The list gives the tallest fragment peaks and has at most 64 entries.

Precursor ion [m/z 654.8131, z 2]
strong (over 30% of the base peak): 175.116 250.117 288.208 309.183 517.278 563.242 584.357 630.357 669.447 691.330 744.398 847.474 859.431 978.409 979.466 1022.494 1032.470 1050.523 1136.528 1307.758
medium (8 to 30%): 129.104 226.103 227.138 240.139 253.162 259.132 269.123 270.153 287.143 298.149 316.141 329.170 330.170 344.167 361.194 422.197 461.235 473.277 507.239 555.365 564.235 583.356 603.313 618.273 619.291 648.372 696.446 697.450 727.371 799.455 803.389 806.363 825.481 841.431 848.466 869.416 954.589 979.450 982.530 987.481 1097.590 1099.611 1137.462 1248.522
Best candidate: ATNYDNLNDLR - almost certain
Formula: C54H85N17O21
Precursor mass error: +0.8 ppm
Matched intensity: 31%
Peak identities:
175.12	y1
269.12	b3-H2O
288.21	y2
517.28	y4
619.29	y10++
630.36	y5
727.37	y6-NH3
744.40	y6
841.43	y7-H2O
859.43	y7
1022.49	y8
1136.53	y9

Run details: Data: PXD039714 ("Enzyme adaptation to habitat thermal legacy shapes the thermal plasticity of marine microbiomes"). Native proteomes of marine sediment microbial communities from sites along a latitudinal temperature gradient were analysed by shotgun proteomics. The study asks whether enzyme thermal adaptation to habitat temperature (mean annual temperature and variability) explains microbiome thermal plasticity. Sample details: organism: marine sediment microbial community; material: marine sediment proteome. Proteolysis was carried out with trypsin. The instrument in this experiment was TripleTOF 5600.